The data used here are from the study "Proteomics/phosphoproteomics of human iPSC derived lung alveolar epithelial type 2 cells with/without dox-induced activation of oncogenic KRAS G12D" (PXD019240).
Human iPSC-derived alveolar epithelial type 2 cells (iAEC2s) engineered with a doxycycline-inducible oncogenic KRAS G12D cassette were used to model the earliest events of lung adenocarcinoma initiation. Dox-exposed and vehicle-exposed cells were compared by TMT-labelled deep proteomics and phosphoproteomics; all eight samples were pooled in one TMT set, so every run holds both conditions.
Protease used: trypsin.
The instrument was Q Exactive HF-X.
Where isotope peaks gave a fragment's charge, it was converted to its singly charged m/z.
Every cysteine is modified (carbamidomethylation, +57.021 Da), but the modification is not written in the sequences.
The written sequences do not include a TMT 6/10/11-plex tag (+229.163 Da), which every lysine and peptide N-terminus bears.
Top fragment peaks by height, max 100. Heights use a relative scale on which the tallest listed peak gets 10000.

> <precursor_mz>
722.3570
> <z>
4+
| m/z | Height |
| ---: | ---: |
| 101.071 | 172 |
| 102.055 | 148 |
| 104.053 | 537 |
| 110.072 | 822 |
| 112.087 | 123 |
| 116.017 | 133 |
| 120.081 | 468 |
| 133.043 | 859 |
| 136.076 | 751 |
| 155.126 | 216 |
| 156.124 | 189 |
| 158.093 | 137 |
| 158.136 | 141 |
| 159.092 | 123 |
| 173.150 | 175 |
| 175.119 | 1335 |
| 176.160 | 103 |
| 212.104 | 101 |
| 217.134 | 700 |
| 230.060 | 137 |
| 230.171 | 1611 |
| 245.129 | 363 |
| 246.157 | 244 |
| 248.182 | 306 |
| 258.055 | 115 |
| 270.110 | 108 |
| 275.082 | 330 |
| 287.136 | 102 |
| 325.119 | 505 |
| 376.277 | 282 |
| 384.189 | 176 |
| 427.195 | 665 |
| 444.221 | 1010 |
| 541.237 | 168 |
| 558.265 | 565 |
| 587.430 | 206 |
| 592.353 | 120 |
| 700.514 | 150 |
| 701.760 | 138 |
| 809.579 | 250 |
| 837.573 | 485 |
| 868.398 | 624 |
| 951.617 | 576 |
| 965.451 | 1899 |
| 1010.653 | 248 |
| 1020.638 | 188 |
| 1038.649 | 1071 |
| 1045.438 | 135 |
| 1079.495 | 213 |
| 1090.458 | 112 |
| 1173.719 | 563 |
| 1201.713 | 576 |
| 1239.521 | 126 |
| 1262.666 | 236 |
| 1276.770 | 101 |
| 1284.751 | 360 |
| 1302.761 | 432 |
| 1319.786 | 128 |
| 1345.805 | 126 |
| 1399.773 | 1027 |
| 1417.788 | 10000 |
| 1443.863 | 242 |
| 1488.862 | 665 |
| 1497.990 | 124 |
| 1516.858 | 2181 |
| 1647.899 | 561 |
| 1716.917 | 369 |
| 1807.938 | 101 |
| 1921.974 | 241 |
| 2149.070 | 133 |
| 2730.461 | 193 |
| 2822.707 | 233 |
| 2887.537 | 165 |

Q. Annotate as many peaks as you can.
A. 175.119 -> y1; 444.221 -> y4; 558.265 -> y5; 868.398 -> y7; 965.451 -> y8; 1079.495 -> y9; 1239.521 -> y10; 587.430 -> b1; 700.514 -> b2; 837.573 -> b3; 951.617 -> b4; 1038.649 -> b5; 1201.713 -> b6; 1302.761 -> b7; 1417.788 -> b8; 1516.858 -> b9; 1647.899 -> b10; 1807.938 -> b11; 1921.974 -> b12; 158.093 -> y1-NH3; 427.195 -> y4-NH3; 541.237 -> y5-NH3; 1020.638 -> b5-H2O; 592.353 -> b6-H2O++; 1284.751 -> b7-H2O; 1399.773 -> b8-H2O; 2149.070 -> b14-NH3; 809.579 -> a3; 1010.653 -> a5; 1173.719 -> a6; 1488.862 -> a9; 212.104 -> int NP; 217.134 -> int PF-CO; 245.129 -> int PF; 270.110 -> int PGD; 275.082 -> int CN; 104.053 -> immonium M; 110.072 -> immonium H; 112.087 -> immonium R-NH3; 120.081 -> immonium F; 133.043 -> immonium C(cam); 136.076 -> immonium Y; 230.171 -> whole tag

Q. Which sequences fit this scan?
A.
- KLHNSYTDVMCNPFYNPGDR (99%)

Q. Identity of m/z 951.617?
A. The peak at m/z 951.617 is b4: the first 4 residues (KLHN), charge 1+.

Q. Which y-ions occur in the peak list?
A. y1, y4, y5, y7, y8, y9 and y10.

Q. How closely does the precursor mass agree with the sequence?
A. Taking 722.3571 as the calculated m/z, the error equals -0.2 ppm.

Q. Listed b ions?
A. b1, b2, b3, b4, b5, b6, b7, b8, b9, b10, b11 and b12.